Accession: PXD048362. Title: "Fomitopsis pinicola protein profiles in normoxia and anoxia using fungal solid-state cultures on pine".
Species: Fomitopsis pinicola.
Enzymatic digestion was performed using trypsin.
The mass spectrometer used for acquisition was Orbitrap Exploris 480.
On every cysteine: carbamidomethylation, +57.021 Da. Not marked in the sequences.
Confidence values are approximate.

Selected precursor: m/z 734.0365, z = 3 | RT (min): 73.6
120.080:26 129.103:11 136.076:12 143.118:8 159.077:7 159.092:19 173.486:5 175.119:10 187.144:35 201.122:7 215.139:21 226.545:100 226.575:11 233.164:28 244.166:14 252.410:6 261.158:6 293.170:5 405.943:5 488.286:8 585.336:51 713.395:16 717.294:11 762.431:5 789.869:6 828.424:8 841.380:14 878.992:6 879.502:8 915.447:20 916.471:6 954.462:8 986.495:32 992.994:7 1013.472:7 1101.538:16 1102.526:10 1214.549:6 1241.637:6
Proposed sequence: FLWNNHFAAIASDQPAIER (confidence 99%)
Chemical formula: C101H146N28O28; Intensity explained: 45%; Bonds covered: 10 of 18; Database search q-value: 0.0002; Protein match: Cyclase (FOMPIDRAFT_1051572, S8FIZ1); Position in protein: 250-268
What each peak is: y1 +R 175.119, y4 +AIE 488.286, y5 +P 585.336, y5²⁺ 293.170, y6 +Q 713.395, y7 +D 828.424, y8 +S 915.447, y9 +A 986.495, y12 +AAI 1241.637, b2 +FL 261.158, b9 1101.538, b8-NH3 1013.472, a2 233.164, internal AS 159.077, imm. F 120.080, imm. W 159.092